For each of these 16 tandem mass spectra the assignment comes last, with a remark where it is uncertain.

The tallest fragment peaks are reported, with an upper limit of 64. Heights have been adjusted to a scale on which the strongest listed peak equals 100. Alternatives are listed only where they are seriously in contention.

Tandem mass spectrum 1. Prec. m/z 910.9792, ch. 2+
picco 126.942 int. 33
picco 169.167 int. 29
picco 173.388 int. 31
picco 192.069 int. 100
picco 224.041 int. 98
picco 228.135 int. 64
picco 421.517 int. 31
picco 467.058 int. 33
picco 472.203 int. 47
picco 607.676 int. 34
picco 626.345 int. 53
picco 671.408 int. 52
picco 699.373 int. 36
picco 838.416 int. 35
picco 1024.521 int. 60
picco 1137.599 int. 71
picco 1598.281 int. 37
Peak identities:
626.345  y6
838.416  y8 +PD
1024.521  y10 +VS
1137.599  y11 +I
228.135  b2 +NL
472.203  b4 +ED
Best match: NLEDIVIVSPDHGGVTR
P(correct): 0.90
Competing matches: none
Mods: none; Molecular formula: C78H129N23O27; Monoisotopic mass: 1819.9428 Da; Measured neutral mass: 1819.944 Da

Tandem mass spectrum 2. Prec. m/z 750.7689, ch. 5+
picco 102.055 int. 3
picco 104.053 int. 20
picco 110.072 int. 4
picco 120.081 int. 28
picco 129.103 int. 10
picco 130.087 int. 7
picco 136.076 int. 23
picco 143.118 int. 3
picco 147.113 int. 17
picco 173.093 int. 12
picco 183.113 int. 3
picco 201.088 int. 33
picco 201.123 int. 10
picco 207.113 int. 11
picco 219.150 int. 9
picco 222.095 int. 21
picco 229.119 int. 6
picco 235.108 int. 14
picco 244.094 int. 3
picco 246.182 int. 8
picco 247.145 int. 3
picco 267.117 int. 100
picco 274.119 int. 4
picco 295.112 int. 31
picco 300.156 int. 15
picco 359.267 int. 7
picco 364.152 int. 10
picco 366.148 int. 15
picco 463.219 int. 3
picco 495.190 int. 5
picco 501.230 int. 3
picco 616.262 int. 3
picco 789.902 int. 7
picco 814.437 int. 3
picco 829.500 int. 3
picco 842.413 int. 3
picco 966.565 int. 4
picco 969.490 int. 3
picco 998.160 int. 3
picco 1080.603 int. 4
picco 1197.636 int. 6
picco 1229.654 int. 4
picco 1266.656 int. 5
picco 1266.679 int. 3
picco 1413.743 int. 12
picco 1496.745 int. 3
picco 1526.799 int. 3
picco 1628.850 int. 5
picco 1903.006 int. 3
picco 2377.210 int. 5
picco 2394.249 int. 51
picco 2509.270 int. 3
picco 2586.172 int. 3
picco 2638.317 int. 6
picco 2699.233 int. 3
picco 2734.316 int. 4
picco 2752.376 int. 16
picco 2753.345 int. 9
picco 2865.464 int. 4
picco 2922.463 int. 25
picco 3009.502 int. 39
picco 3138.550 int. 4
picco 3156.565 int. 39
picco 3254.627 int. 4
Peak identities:
147.113  y1 +K
246.182  y2 +V
359.267  y3 +L
829.500  y7
966.565  y8 +H
1080.603  y9 +N
1266.679  y11 +GE
1413.743  y12 +F
814.437  y14(2+) +TI
1903.006  y16 +FQ
2394.249  y20
1197.636  y20(2+)
2509.270  y21 +D
2638.317  y22 +E
2752.376  y23 +N
2865.464  y24 +L
2922.463  y25 +G
3009.502  y26 +S
3156.565  y27 +F
295.112  b2 +MY
366.148  b3 +A
495.190  b4 +E
129.103  y1-H2O
130.087  y1-NH3
2377.210  y20-NH3
2734.316  y23-H2O
1496.745  y26-NH3(2+)
3138.550  y27-H2O
267.117  a2
173.093  internal AE-CO
201.088  internal AE
201.123  internal EV-CO
207.113  internal YA-CO
219.150  internal VF-CO
229.119  internal EV
235.108  internal YA
244.094  internal NE
247.145  internal VF
300.156  internal AEV
364.152  internal YAE
463.219  internal YAEV
102.055  Imm-E
104.053  Imm-M
110.072  Imm-H
120.081  Imm-F
136.076  Imm-Y
Best match: MYAEVFSGLNEDPKEHFQTIFGENHEELVLVK
P(correct): 0.99
Competing matches: none
Mods: none; Molecular formula: C170H253N41O53S; Monoisotopic mass: 3748.8083 Da; Measured neutral mass: 3748.808 Da

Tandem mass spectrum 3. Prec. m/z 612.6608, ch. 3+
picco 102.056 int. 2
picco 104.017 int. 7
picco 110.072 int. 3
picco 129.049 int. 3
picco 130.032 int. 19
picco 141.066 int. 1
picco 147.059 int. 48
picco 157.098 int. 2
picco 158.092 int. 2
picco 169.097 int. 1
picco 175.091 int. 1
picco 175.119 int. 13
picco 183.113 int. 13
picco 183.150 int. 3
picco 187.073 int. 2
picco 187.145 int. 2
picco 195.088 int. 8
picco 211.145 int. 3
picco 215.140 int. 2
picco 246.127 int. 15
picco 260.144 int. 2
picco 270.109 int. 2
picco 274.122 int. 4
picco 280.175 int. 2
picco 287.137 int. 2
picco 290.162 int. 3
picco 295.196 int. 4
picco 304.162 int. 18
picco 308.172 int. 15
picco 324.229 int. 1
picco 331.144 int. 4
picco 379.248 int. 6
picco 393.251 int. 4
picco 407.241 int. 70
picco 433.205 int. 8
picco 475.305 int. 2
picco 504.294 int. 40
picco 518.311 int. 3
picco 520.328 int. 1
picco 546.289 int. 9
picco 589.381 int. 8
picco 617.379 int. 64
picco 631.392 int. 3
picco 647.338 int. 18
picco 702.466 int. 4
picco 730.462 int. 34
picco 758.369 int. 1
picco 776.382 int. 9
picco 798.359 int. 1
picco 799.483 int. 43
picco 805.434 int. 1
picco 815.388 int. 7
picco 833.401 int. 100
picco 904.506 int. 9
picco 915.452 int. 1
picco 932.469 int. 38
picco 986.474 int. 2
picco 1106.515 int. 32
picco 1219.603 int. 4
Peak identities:
175.119  y1 +R
304.162  y2 +E
433.205  y3 +E
546.289  y4 +L
647.338  y5 +T
776.382  y6 +E
833.401  y7 +G
932.469  y8 +V
1106.515  y9 +C[+71.0371]
1219.603  y10 +I
195.088  b2 +HG
308.172  b3 +I
407.241  b4 +V
504.294  b5 +P
617.379  b6 +I
730.462  b7 +I
904.506  b8 +C[+71.0371]
158.092  y1-NH3
287.137  y2-NH3
758.369  y6-H2O
815.388  y7-H2O
290.162  b3-H2O
280.175  a3
379.248  a4
589.381  a6
702.466  a7
157.098  internal VG
183.150  internal PI-CO
187.073  internal GE
187.145  internal TL-CO
211.145  internal PI
215.140  internal TL
246.127  internal C[+71.0371]V-CO
274.122  internal C[+71.0371]V
324.229  internal PII
331.144  internal C[+71.0371]VG
102.056  Imm-E
110.072  Imm-H
Best match: HGIVPIIC[+71.0371]VGETLEER
P(correct): 0.90
Competing matches: none
Measured neutral mass: 1834.961 Da

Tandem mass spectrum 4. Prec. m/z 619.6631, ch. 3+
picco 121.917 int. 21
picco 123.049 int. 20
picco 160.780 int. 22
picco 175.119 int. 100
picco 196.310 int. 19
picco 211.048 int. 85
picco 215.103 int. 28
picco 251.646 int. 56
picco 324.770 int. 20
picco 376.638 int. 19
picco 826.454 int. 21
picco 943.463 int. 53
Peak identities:
175.119  y1 +R
251.646  y4(2+) +NGR
943.463  b8
826.454  y7-NH3
215.103  internal VD
Best match: RMLQEAVDALIDNGRR
P(correct): 0.60
Competing matches: none
Measured neutral mass: 1855.967 Da

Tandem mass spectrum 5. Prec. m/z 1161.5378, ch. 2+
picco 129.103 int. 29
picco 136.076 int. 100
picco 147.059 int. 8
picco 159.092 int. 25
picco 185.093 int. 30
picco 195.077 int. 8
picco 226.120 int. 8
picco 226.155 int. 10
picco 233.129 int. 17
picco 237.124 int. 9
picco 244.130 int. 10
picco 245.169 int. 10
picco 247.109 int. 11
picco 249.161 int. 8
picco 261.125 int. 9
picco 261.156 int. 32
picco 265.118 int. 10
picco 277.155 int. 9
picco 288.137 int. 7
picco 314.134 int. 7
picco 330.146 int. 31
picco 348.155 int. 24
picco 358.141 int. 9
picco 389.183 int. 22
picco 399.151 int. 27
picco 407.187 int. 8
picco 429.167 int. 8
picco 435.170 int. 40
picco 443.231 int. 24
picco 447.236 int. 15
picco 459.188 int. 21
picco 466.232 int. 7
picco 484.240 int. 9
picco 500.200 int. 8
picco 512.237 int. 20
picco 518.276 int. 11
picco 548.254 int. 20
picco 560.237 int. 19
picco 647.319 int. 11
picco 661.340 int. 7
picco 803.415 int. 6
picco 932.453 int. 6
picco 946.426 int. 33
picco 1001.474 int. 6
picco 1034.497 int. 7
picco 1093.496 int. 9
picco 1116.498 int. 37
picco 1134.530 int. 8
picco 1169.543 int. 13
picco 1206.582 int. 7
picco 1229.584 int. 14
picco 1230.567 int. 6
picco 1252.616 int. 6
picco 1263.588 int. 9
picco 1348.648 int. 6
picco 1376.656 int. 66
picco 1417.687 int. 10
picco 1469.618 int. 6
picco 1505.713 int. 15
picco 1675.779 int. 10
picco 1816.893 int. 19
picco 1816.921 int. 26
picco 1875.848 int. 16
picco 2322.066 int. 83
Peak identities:
261.156  y2 +NK
447.236  y3 +W
518.276  y4 +A
647.319  y5 +E
946.426  y8 +PSD
1093.496  y9 +F
1206.582  y10 +I
1001.474  b8
1116.498  b9 +D
1229.584  b10 +I
1376.656  b11 +F
1675.779  b14 +PSD
1875.848  b16 +EA
129.103  y1-H2O
244.130  y2-NH3
399.151  b4-H2O
1348.648  a11
2322.066  parent
500.200  internal PSDEA
159.092  Imm-W
Best match: AEDTWRLEDIFPSDEAWNK
P(correct): 0.90
Competing matches: none
Mods: none; Molecular formula: C104H148N26O35; Monoisotopic mass: 2321.0600 Da; Measured neutral mass: 2321.061 Da

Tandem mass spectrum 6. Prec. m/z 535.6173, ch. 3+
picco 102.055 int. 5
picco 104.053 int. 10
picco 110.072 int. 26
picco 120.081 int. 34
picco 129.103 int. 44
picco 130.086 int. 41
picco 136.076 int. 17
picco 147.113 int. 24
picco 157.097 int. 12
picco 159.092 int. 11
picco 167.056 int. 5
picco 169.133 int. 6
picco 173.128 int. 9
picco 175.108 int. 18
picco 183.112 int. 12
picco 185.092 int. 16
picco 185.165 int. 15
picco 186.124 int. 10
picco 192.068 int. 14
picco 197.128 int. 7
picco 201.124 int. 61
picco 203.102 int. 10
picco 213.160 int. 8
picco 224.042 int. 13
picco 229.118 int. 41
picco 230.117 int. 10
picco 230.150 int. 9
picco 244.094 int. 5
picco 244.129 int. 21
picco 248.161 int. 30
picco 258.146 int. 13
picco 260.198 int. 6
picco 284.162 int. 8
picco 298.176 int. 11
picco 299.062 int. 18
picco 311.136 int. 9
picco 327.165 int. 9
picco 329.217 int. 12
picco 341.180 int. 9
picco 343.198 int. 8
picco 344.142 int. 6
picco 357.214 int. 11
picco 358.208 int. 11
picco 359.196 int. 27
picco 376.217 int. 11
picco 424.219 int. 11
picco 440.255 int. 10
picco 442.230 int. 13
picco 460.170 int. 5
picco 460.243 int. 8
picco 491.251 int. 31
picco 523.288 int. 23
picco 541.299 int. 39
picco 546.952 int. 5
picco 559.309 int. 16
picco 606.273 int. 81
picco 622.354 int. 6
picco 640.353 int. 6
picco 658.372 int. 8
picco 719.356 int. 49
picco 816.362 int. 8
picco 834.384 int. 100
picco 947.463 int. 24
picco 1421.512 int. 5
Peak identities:
147.113  y1 +K
248.161  y2 +T
376.217  y3 +Q
491.251  y4 +D
606.273  y5 +D
719.356  y6 +I
834.384  y7 +D
947.463  y8 +I
203.102  b2 +TT
460.243  b5 +LSG
559.309  b6 +V
658.372  b7 +V
129.103  y1-H2O
130.086  y1-NH3
230.150  y2-H2O
358.208  y3-H2O
359.196  y3-NH3
185.092  b2-H2O
298.176  b3-H2O
442.230  b5-H2O
541.299  b6-H2O
175.108  a2
157.097  internal GV
173.128  internal LS-CO
183.112  internal LS-H2O
185.165  internal VI-CO
201.124  internal LS
213.160  internal VI
229.118  internal ID
244.094  internal DQ
244.129  internal SGV
258.146  internal LSG
343.198  internal SGVV
357.214  internal LSGV
460.170  internal DDQT
Best match: TTLSGVVIDIDDQTK
P(correct): 0.99
Competing matches: none
Mods: none; Molecular formula: C68H117N17O27; Monoisotopic mass: 1603.8305 Da; Measured neutral mass: 1603.830 Da

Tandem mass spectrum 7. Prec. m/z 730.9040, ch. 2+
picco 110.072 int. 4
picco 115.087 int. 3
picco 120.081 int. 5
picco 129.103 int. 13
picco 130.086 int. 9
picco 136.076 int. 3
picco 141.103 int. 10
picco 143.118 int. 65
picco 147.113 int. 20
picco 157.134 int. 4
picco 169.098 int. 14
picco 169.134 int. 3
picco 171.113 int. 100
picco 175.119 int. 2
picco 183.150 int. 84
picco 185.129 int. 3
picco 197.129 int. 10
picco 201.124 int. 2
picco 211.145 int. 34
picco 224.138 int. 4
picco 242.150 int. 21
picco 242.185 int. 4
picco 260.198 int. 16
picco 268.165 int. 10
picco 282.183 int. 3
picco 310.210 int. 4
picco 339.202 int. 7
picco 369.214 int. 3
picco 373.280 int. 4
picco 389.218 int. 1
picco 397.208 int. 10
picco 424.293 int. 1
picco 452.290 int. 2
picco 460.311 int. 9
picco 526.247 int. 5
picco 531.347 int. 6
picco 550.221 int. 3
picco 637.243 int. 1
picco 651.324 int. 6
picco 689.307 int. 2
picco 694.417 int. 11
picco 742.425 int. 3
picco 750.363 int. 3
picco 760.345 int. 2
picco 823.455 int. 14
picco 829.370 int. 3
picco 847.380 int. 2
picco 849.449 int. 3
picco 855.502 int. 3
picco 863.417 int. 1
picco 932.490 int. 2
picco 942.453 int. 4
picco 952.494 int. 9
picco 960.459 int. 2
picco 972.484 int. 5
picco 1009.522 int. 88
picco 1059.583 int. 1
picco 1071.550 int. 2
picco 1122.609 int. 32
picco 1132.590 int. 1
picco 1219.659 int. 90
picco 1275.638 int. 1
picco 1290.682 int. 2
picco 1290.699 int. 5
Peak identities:
147.113  y1 +K
260.198  y2 +L
373.280  y3 +I
460.311  y4 +S
531.347  y5 +A
694.417  y6 +Y
823.455  y7 +E
952.494  y8 +E
1009.522  y9 +G
1122.609  y10 +L
1219.659  y11 +P
1290.699  y12 +A
171.113  b2 +GL
242.150  b3 +A
339.202  b4 +P
452.290  b5 +L
129.103  y1-H2O
130.086  y1-NH3
242.185  y2-H2O
224.138  b3-H2O
143.118  a2
424.293  a5
141.103  internal AP-CO
157.134  internal LA-CO
169.098  internal AP
183.150  internal PL-CO
185.129  internal LA
201.124  internal SI
211.145  internal PL
268.165  internal PLG
282.183  internal LAP
397.208  internal PLGE
136.076  Imm-Y
Best match: GLAPLGEEYASILK
P(correct): 0.99
Competing matches: none
Mods: none; Molecular formula: C67H109N15O21; Monoisotopic mass: 1459.7922 Da; Measured neutral mass: 1459.793 Da

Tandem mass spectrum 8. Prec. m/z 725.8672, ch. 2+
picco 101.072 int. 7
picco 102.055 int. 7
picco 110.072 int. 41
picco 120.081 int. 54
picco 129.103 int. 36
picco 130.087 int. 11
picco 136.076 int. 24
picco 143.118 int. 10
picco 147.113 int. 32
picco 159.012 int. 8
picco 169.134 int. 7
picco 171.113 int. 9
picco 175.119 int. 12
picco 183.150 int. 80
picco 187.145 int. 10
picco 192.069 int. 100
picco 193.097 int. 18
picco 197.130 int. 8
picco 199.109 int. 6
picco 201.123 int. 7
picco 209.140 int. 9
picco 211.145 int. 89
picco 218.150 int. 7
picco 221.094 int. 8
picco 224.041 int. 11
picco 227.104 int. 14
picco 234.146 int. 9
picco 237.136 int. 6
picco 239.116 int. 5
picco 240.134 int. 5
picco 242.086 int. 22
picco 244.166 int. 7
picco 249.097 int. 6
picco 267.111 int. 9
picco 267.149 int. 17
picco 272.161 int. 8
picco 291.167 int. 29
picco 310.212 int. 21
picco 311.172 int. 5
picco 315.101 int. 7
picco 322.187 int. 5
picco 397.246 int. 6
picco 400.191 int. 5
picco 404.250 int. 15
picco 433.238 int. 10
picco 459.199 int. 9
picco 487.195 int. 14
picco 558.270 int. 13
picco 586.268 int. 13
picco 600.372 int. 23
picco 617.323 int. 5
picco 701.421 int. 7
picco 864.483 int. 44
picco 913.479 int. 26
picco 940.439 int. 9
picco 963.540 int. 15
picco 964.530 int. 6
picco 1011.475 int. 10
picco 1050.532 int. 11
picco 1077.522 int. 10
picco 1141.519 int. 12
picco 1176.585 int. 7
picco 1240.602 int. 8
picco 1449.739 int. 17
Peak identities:
147.113  y1 +K
218.150  y2 +A
433.238  y4 +NT
1141.519  y10
1240.602  y11 +V
211.145  b2 +PL
310.212  b3 +V
397.246  b4 +S
129.103  y1-H2O
130.087  y1-NH3
201.123  y2-NH3
1077.522  y10-CH4SO
183.150  a2
102.055  Imm-E
Best match: PLVSM(+15.99)TEMLNTAK
P(correct): 0.55
Competing matches: PLVSMTEM(+15.99)LNTAK (0.45)
Positional isomers that this scan does not fully resolve.
Measured neutral mass: 1449.720 Da

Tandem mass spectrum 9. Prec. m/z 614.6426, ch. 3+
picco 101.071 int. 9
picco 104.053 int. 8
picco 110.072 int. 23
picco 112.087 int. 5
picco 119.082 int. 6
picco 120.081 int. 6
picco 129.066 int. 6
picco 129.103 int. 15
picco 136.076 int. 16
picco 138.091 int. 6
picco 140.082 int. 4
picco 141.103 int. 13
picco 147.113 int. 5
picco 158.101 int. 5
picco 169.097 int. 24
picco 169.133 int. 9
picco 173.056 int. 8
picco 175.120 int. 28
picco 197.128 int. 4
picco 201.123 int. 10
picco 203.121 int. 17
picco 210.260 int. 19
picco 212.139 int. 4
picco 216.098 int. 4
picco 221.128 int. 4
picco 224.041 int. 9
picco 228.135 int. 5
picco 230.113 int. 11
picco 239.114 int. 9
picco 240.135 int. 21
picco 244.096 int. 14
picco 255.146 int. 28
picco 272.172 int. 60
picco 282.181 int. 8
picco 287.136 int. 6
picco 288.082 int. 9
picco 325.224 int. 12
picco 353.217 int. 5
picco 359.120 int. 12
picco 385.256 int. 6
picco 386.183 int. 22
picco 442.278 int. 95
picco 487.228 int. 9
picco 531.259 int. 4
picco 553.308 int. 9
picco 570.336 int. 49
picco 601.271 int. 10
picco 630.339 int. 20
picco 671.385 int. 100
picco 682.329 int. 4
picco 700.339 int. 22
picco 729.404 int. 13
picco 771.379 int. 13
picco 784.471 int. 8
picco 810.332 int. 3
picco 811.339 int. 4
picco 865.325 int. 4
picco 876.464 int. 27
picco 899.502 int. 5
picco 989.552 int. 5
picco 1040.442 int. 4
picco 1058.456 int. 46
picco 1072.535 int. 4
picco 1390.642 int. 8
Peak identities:
175.120  y1 +R
272.172  y2 +P
385.256  y3 +L
442.278  y4 +G
570.336  y5 +Q
671.385  y6 +T
784.471  y7 +I
899.502  y8 +D
386.183  b3 +TFH
487.228  b4 +T
601.271  b6 +GG
700.339  b7 +V
771.379  b8 +A
1058.456  b11 +GDD
255.146  y2-NH3
553.308  y5-NH3
682.329  b7-H2O
1040.442  b11-H2O
221.128  a2
129.066  internal AG
173.056  internal GD
216.098  internal TGG
228.135  internal GVA
230.113  internal TQ
239.114  internal HT
287.136  internal TQG
288.082  internal GDD
359.120  internal AGDD
101.071  Imm-Q
110.072  Imm-H
112.087  Imm-R-NH3
120.081  Imm-F
Best match: TFHTGGVAGDDITQGLPR
P(correct): 0.99
Competing matches: none
Mods: none; Molecular formula: C79H124N24O27; Monoisotopic mass: 1840.9068 Da; Measured neutral mass: 1840.906 Da

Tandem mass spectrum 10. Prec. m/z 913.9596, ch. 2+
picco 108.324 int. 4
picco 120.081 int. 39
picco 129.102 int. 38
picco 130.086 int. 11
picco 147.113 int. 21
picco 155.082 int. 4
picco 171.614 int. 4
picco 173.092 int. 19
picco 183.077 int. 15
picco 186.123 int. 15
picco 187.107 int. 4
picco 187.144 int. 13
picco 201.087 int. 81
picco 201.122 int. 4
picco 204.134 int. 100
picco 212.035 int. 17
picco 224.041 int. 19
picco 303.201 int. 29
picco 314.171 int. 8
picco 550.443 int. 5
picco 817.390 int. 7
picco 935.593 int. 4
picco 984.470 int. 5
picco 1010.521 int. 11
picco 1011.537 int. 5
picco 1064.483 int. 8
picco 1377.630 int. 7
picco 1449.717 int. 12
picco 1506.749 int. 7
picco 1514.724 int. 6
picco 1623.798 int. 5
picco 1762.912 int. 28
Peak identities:
147.113  y1 +K
204.134  y2 +G
303.201  y3 +V
817.390  y7
201.087  b2 +EA
314.171  b3 +L
1010.521  b10
129.102  y1-H2O
130.086  y1-NH3
186.123  y2-H2O
187.107  y2-NH3
183.077  b2-H2O
173.092  a2
155.082  internal PG
120.081  Imm-F
Best match: EALPGTIRGDYGM(+15.99)FVGK
P(correct): 0.90
Competing matches: none
Mods: oxidation on M13; Molecular formula: C81H127N21O25S; Monoisotopic mass: 1825.9033 Da; Measured neutral mass: 1825.905 Da

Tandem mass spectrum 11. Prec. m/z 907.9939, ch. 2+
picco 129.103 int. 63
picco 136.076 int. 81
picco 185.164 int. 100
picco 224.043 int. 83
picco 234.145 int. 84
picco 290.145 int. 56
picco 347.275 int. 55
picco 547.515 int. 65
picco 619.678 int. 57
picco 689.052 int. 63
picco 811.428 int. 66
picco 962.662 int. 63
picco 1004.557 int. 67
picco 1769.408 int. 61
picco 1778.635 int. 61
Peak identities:
234.145  y2 +SK
811.428  y7
1004.557  b10
129.103  y1-H2O
185.164  a2
136.076  Imm-Y
Best match: LVNAGAVHLEPFGIYSK
P(correct): 0.60
Competing matches: none
Measured neutral mass: 1813.973 Da

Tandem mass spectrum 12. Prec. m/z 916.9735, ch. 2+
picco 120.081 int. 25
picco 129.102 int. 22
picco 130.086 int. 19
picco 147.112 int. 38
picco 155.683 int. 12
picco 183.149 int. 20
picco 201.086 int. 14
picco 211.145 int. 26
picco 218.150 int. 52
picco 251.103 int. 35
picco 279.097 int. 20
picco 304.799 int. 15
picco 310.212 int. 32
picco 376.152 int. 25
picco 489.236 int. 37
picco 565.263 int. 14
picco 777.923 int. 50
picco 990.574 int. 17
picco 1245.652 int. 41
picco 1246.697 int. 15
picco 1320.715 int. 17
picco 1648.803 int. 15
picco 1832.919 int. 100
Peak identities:
147.112  y1 +K
218.150  y2 +A
1245.652  y11
777.923  y14(2+) +PLV
279.097  b2 +DY
376.152  b3 +P
489.236  b4 +L
129.102  y1-H2O
130.086  y1-NH3
251.103  a2
183.149  internal PL-CO
201.086  internal EA
211.145  internal PL
310.212  internal PLV
Best match: DYPLVINGERVETEAK
P(correct): 0.90
Competing matches: none
Mods: none; Molecular formula: C80H129N21O28; Monoisotopic mass: 1831.9316 Da; Measured neutral mass: 1831.932 Da

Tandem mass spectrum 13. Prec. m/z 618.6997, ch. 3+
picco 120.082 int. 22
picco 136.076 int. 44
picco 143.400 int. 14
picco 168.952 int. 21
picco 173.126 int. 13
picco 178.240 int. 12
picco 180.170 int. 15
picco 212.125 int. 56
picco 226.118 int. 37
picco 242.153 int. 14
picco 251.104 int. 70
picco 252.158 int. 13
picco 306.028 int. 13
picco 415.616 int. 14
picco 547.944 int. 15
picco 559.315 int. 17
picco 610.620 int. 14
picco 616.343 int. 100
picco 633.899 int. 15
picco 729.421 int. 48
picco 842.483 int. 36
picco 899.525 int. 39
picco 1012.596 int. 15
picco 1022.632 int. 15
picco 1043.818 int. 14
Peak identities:
559.315  y6
616.343  y7 +G
729.421  y8 +I
899.525  y10 +GI
242.153  b2 +QI
842.483  b8
1012.596  b10 +IG
226.118  internal PGA
136.076  Imm-Y
Best match: QIIYPGAVIGIIGGGQLGK
P(correct): 0.90
Competing matches: none
Mods: none; Molecular formula: C86H144N22O23; Monoisotopic mass: 1853.0775 Da; Measured neutral mass: 1853.077 Da

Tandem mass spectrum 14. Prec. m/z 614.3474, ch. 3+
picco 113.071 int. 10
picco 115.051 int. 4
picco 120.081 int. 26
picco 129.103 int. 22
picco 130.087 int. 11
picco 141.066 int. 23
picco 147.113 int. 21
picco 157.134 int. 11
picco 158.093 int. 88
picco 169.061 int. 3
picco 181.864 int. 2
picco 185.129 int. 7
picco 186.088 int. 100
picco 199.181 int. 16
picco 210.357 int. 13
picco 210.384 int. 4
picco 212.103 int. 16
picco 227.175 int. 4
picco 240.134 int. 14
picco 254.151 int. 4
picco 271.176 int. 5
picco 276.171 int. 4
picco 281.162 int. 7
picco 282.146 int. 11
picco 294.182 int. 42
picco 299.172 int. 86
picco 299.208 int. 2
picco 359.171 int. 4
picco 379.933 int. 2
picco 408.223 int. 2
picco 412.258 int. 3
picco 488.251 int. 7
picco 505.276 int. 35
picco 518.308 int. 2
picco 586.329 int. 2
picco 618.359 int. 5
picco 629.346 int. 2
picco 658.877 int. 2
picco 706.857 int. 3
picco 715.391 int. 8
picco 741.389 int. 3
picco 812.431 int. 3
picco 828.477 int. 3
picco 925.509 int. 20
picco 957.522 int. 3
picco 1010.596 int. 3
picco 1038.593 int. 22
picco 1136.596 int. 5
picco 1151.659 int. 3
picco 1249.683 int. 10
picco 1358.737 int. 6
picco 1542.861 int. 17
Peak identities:
147.113  y1 +K
294.182  y2 +F
408.223  y3 +N
505.276  y4 +P
618.359  y5 +L
957.522  y8 +PIE
629.346  y11(2+) +GSR
1358.737  y12 +T
715.391  y13(2+) +A
1542.861  y14 +I
828.477  y15(2+) +I
186.088  b2 +NA
299.172  b3 +I
412.258  b4 +I
129.103  y1-H2O
130.087  y1-NH3
276.171  y2-H2O
488.251  y4-NH3
169.061  b2-NH3
281.162  b3-H2O
282.146  b3-NH3
158.093  a2
271.176  a3
157.134  internal AI-CO
185.129  internal AI
199.181  internal II-CO
212.103  internal PN
227.175  internal II
359.171  internal PNF
120.081  Imm-F
Best match: NAIIATGSRPIELPNFK
P(correct): 0.99
Competing matches: none
Mods: none; Molecular formula: C83H137N23O24; Monoisotopic mass: 1840.0207 Da; Measured neutral mass: 1840.020 Da

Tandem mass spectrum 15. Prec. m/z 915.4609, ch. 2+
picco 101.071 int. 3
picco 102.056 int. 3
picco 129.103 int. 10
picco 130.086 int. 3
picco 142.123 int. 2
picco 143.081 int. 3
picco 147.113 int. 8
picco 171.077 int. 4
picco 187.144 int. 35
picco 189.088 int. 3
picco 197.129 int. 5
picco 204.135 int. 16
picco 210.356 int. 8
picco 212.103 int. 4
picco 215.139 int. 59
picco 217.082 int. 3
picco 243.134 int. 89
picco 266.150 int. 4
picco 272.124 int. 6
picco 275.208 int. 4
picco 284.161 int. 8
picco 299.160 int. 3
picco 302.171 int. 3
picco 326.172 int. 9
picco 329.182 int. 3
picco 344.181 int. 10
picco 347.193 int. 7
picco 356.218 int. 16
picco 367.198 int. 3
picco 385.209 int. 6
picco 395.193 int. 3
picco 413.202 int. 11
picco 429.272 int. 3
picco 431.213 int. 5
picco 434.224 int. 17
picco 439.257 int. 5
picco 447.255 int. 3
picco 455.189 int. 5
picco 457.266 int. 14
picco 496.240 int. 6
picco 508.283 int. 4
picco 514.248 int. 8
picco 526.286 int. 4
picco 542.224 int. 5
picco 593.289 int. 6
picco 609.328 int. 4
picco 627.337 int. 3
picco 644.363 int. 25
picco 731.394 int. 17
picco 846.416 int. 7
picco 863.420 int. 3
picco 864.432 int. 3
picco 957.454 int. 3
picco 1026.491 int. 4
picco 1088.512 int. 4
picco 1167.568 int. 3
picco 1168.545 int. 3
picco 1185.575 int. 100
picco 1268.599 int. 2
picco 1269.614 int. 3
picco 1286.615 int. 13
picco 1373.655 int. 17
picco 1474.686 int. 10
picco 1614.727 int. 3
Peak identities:
147.113  y1 +K
204.135  y2 +G
434.224  y4 +TE
644.363  y6 +PL
731.394  y7 +S
846.416  y8 +D
1088.512  y10 +NQ
1185.575  y11 +P
593.289  y11(2+)
1286.615  y12 +T
1373.655  y13 +S
243.134  b2 +LE
356.218  b3 +I
457.266  b4 +T
129.103  y1-H2O
130.086  y1-NH3
957.454  y9-NH3
1167.568  y11-H2O
439.257  b4-H2O
526.286  b5-H2O
627.337  b6-H2O
1168.545  b11-H2O
215.139  a2
429.272  a4
171.077  internal TS-H2O
189.088  internal TS
212.103  internal PN
284.161  internal ITS-H2O
302.171  internal ITS
326.172  internal EIT-H2O
344.181  internal EIT
413.202  internal DSPL
431.213  internal EITS
455.189  internal PNQD
542.224  internal PNQDS
101.071  Imm-Q
102.056  Imm-E
Best match: LEITSTPNQDSPLTEGK
P(correct): 0.99
Competing matches: none
Mods: none; Molecular formula: C77H128N20O31; Monoisotopic mass: 1828.9054 Da; Measured neutral mass: 1828.907 Da

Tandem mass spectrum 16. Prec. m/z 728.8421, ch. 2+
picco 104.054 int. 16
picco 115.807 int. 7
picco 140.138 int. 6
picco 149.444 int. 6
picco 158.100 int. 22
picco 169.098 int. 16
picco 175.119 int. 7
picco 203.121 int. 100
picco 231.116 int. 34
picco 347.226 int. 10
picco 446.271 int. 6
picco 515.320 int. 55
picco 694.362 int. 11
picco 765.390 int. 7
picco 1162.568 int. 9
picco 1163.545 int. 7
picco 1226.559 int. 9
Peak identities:
175.119  y1 +R
446.271  y4 +SAL
694.362  y6 +TM(+15.99)
765.390  y7 +A
1226.559  y12
231.116  b2 +MV
1162.568  y12-CH4SO
203.121  a2
104.054  Imm-M
Best match: MVSSGTEATM(+15.99)SALR
P(correct): 0.90
Competing matches: none
Mods: oxidation on M10; Molecular formula: C57H101N17O23S2; Monoisotopic mass: 1455.6698 Da; Measured neutral mass: 1455.670 Da

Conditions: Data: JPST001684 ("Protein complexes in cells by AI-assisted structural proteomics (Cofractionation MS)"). Sample: Bacillus subtilis subsp. subtilis str. 168. Enzymatic digestion was performed using trypsin. The measurements were made on Q Exactive.